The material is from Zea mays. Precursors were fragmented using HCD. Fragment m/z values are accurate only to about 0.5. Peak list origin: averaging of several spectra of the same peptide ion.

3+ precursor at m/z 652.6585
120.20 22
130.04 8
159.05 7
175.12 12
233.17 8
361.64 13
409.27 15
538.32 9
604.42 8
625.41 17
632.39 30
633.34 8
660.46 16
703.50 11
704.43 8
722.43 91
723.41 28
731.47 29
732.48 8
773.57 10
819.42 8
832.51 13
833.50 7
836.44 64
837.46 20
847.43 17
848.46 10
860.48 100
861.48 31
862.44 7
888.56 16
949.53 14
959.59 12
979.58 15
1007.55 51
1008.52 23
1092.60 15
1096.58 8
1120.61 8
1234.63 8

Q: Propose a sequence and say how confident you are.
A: RTTSWVEFINPSESFR
Reliability: 0.99

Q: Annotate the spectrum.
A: 860.48 (b7); 722.43 (y6); 836.44 (y7); 1007.55 (b8); 861.48 (b7 isotope); 632.39 (b5); 731.47 (b6); 723.41 (y6 isotope); 1008.52 (b8 isotope); 120.20 (immonium F); 837.46 (y7 isotope); 625.41 (y5); 979.58 (a8); 409.27 (y3); 949.53 (y8); 832.51 (a7); 361.64 (y6++); 175.12 (y1); 703.50 (a6); 538.32 (y4); 1120.61 (b9); 1234.63 (b10); 633.34 (b5 isotope); 130.04 (b2++); 732.48 (b6 isotope); 819.42 (y7-NH3); 1096.58 (y9); 159.05 (immonium W)

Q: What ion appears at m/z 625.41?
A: The peak at m/z 625.41 is the ion y5, which here means the last 5 residues (SESFR), charge 1+.

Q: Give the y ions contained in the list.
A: y1, y3, y4, y5, y6, y7, y8 and y9.

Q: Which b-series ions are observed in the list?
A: b2, b5, b6, b7, b8, b9 and b10.